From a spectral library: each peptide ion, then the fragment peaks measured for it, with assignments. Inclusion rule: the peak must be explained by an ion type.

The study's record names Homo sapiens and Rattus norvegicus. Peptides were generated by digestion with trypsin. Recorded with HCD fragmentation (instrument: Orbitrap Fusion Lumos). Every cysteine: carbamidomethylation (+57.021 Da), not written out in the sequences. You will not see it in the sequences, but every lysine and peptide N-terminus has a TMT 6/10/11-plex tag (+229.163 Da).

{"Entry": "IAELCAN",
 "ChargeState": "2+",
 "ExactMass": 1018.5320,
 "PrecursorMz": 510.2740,
 "ms2": [[102.056, 3, "imm E"], [116.035, 1, "y1-NH3+"], [133.044, 22, "imm C(cam)"], [133.062, 33, "y1+"], [187.073, 12, "y2-NH3+"], [204.082, 6, "internal-CA-CO"], [204.100, 8, "y2+"], [230.172, 39, "tag ion"], [232.077, 4, "internal-CA"], [315.262, 11, "a1+"], [343.257, 21, "b1+"], [386.300, 3, "a2+"], [414.295, 26, "b2+"], [515.343, 14, "a3+"], [543.338, 100, "b3+"], [628.428, 8, "a4+"], [638.412, 1, "b4-H2O+"], [656.423, 27, "b4+"], [788.460, 10, "a5+"], [816.454, 8, "b5+"]]}
Probability correct: 98%